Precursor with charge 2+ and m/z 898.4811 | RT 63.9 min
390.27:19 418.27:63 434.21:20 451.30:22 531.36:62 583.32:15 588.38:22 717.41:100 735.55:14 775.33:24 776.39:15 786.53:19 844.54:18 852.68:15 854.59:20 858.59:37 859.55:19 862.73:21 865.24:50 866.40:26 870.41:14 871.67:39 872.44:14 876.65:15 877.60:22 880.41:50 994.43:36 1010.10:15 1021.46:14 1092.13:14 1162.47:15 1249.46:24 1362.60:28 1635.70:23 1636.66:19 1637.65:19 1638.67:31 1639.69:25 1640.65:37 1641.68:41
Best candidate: [+304.2071]-ELSSC[+57.0215]ANVLELTR
Confidence: 0.90
Modified residues: a TMTpro tag on the N-terminus and carbamidomethylation on C5
Elemental formula: C69[13C]7H131N19[15N]2O26S
Precursor mass error: +0.3 ppm
Share of listed intensity explained: 10%
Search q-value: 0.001
Source protein: Pseudouridylate synthase TRUB1 (TRUB1, Q8WWH5)
Measured neutral mass: 1794.948 Da
Peak identities:
1362.60: y12
1249.46: y11
434.21: b1
844.54: y7
1162.47: y10

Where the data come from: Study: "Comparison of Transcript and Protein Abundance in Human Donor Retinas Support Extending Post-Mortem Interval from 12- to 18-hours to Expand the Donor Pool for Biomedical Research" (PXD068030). The origin of the sample is Homo sapiens. Sample conditions: material: retina (macular punch inferior to fovea); mixed in multiplex: post-mortem interval 12 h and 18 h, 7 donors; fraction: high pH fraction 22% acetonitrile. For digestion, trypsin was used. Instrument and fragmentation method: Orbitrap Eclipse, CID. Fragments were measured at unit resolution, so match them within 0.5 m/z.